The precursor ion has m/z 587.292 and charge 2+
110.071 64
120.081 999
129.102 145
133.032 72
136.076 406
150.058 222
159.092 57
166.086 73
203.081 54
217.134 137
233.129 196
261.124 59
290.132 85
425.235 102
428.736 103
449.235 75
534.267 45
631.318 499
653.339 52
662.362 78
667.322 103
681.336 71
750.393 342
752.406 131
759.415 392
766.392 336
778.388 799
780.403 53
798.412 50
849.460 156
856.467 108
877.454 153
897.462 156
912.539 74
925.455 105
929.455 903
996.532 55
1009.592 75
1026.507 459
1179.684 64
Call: FPYVRDFVM (99%)
Chemical formula: C57H80N12O13S
Monoisotopic mass: 1172.5689 Da
Intensity explained: 71%
Cleavages seen: 7 of 8
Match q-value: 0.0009
Protein's organism: Homo sapiens
Labelled peaks:
| m/z | ion |
|---|---|
| 120.081 | Imm-F |
| 136.076 | Imm-Y |
| 150.058 | y1 |
| 217.134 | a2 |
| 233.129 | internal-PY-CO |
| 261.124 | internal-PY |
| 534.267 | internal-YVRD |
| 631.318 | internal-PYVRD |
| 667.322 | y5 |
| 750.393 | a6 |
| 766.392 | y6 |
| 778.388 | b6 |
| 897.462 | a7 |
| 925.455 | b7 |
| 929.455 | y7 |
| 1026.507 | y8 |

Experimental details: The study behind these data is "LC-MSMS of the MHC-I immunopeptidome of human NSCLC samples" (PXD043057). Sample: Homo sapiens. Recorded for this sample: material: lung tumor tissue; clinical group: non-small cell lung carcinoma; extract: MHC class I immunoprecipitation (W6/32), eluted peptides. There was no protease digestion in this experiment. The spectra were recorded on orbitrap.